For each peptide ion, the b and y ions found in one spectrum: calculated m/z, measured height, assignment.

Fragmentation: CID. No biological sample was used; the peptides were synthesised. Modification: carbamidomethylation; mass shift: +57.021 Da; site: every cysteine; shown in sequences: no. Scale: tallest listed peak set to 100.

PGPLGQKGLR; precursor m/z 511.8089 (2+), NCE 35
155.081  3% "b2",
175.119  3% "y1",
252.134  5% "b3",
329.703  1% "y6^2",
345.224  10% "y3",
365.218  6% "b4",
386.245  4% "y7^2",
422.240  4% "b5",
434.772  100% "y8^2",
463.283  65% "y9^2",
473.319  8% "y4",
550.298  3% "b6",
601.378  7% "y5",
658.399  42% "y6",
678.393  5% "b7",
735.415  1% "b8",
771.484  6% "y7",
848.499  5% "b9",
868.536  7% "y8",
925.558  6% "y9"

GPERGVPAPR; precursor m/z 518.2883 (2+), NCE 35
155.081  2% "b2",
175.119  11% "y1",
272.172  11% "y2",
284.124  4% "b3",
343.209  3% "y3",
347.188  3% "b7^2",
376.730  88% "y7^2",
382.706  3% "b8^2",
431.233  5% "b9^2",
440.225  88% "b4",
441.251  22% "y8^2",
489.778  11% "y9^2",
497.247  37% "b5",
539.330  12% "y5",
596.315  100% "b6",
693.368  7% "b7",
752.453  1% "y7",
764.405  82% "b8",
861.458  17% "b9"

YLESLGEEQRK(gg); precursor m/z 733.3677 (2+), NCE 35
261.156  5% "y1",
277.155  10% "b2",
406.197  8% "b3",
417.257  9% "y2",
430.715  2% "y6^2",
487.257  3% "y7^2",
493.229  7% "b4",
530.773  5% "y8^2",
545.315  21% "y3",
595.294  26% "y9^2",
606.313  8% "b5",
651.836  6% "y10^2",
663.335  3% "b6",
674.358  26% "y4",
792.377  5% "b7",
803.401  17% "y5",
860.422  100% "y6",
921.420  4% "b8",
973.506  18% "y7",
1049.479  4% "b9",
1060.538  27% "y8",
1189.581  11% "y9",
1205.580  11% "b10"

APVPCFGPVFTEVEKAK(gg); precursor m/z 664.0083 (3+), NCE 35
230.648  13% "y3^2",
261.156  18% "y1",
268.166  19% "b3",
332.193  15% "y2",
344.703  7% "y5^2",
365.218  2% "b4",
409.224  2% "y6^2",
460.288  64% "y3",
525.249  6% "b5",
533.282  22% "y8^2",
582.817  2% "y9^2",
589.330  99% "y4",
631.343  8% "y10^2",
672.317  11% "b6",
688.399  100% "y5",
729.339  14% "b7",
733.388  1% "y12^2",
813.403  2% "y13^2",
817.441  51% "y6",
829.916  3% "b15^2",
861.930  54% "y14^2",
865.435  52% "b16^2",
911.464  7% "y15^2",
918.489  22% "y7",
925.460  72% "b9",
959.990  1% "y16^2",
1065.557  5% "y8",
1072.528  34% "b10",
1173.576  4% "b11",
1302.619  14% "b12",
1530.730  3% "b14"

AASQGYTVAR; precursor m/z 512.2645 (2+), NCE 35
175.119  4% "y1",
230.114  5% "b3",
246.156  12% "y2",
345.224  10% "y3",
358.172  9% "b4",
397.711  10% "y7^2",
415.194  10% "b5",
441.227  100% "y8^2",
446.272  27% "y4",
476.746  7% "y9^2",
578.257  10% "b6",
609.336  23% "y5",
666.357  77% "y6",
679.305  4% "b7",
778.373  7% "b8",
794.416  14% "y7",
849.410  5% "b9",
881.448  18% "y8"

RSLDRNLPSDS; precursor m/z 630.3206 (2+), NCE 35
371.701  2% "b6^2",
405.162  5% "y4",
428.243  4% "b7^2",
472.251  15% "b4",
518.246  1% "y5",
520.286  2% "b9^2",
577.799  100% "b10^2",
788.390  15% "y7",
1103.533  2% "y10"

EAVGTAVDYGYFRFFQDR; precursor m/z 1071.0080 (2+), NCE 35
565.273  2% "y4",
618.301  1% "y9^2",
699.833  100% "y10^2",
712.341  4% "y5",
743.357  3% "b8",
757.347  4% "y11^2",
842.399  2% "y13^2",
921.434  3% "y15^2",
970.968  3% "y16^2",
1006.487  16% "y17^2",
1398.659  9% "y10",
1429.675  2% "b13",
1966.897  10% "b17"

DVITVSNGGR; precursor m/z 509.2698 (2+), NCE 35
175.119  8% "y1",
215.103  33% "b2",
232.140  2% "y2",
289.162  9% "y3",
328.187  29% "b3",
345.680  2% "y7^2",
402.222  63% "y8^2",
403.205  20% "y4",
429.234  24% "b4",
451.756  4% "y9^2",
490.237  100% "y5",
528.303  14% "b5",
589.305  34% "y6",
615.335  10% "b6",
690.353  80% "y7",
729.378  4% "b7",
786.399  3% "b8",
803.437  31% "y8",
843.421  3% "b9"

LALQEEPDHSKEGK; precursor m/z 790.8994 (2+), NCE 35
426.271  3% "b4",
461.272  3% "y4",
548.304  6% "y5",
555.314  6% "b5",
624.815  6% "b11^2",
642.297  6% "y11^2",
684.356  17% "b6",
685.363  26% "y6",
689.336  11% "b12^2",
698.839  29% "y12^2",
717.847  6% "b13^2",
734.357  9% "y13^2",
781.409  100% "b7",
896.436  9% "b8",
897.442  37% "y8",
1026.485  14% "y9",
1033.495  3% "b9",
1120.527  6% "b10",
1155.528  11% "y10",
1248.622  6% "b11",
1377.664  3% "b12"

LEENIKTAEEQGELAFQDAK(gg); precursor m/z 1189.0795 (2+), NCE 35
332.193  9% "y2",
372.177  4% "b3",
447.220  35% "y3",
486.219  13% "b4",
575.278  18% "y4",
579.288  1% "b10^2",
599.304  36% "b5",
610.799  3% "y10^2",
643.317  1% "b11^2",
671.828  3% "b12^2",
722.347  100% "y5",
727.398  10% "b6",
736.349  5% "b13^2",
739.842  2% "y12^2",
775.360  15% "y13^2",
792.891  19% "b14^2",
793.384  97% "y6",
825.884  1% "y14^2",
828.446  27% "b7",
889.931  10% "y15^2",
899.483  31% "b8",
901.944  4% "b16^2",
906.468  64% "y7",
946.473  11% "y16^2",
965.973  2% "b17^2",
1003.495  11% "y17^2",
1023.487  6% "b18^2",
1028.526  54% "b9",
1035.510  15% "y8",
1059.005  23% "b19^2",
1068.016  27% "y18^2",
1092.532  87% "y9",
1132.537  96% "y19^2",
1157.568  50% "b10",
1220.591  12% "y10",
1285.627  53% "b11",
1342.649  17% "b12",
1349.633  56% "y11",
1471.691  56% "b13",
1478.676  33% "y12",
1549.713  33% "y13",
1584.775  87% "b14",
1650.761  56% "y14",
1655.812  97% "b15",
1778.856  49% "y15",
1802.881  57% "b16",
1891.940  3% "y16",
1930.939  42% "b17"

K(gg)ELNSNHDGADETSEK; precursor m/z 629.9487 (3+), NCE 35
276.155  2% "y2",
297.142  10% "y5^2",
300.161  2% "b4^2",
343.677  2% "b5^2",
354.656  5% "y6^2",
363.187  7% "y3",
372.188  25% "b2",
418.685  1% "y8^2",
464.235  23% "y4",
469.228  33% "b7^2",
476.199  1% "y9^2",
485.272  22% "b3",
526.741  86% "b8^2",
544.728  44% "y10^2",
555.252  7% "b9^2",
590.771  19% "b10^2",
593.278  53% "y5",
599.315  27% "b4",
601.750  12% "y11^2",
645.266  18% "y12^2",
648.284  22% "b11^2",
686.347  9% "b5",
702.287  29% "y13^2",
708.305  21% "y6",
712.805  27% "b12^2",
758.829  100% "y14^2",
763.329  8% "b13^2",
779.342  12% "y7",
800.390  17% "b6",
806.845  11% "b14^2",
823.350  22% "y15^2",
836.363  80% "y8",
871.367  29% "b15^2",
937.449  2% "b7",
951.390  51% "y9",
1088.449  9% "y10"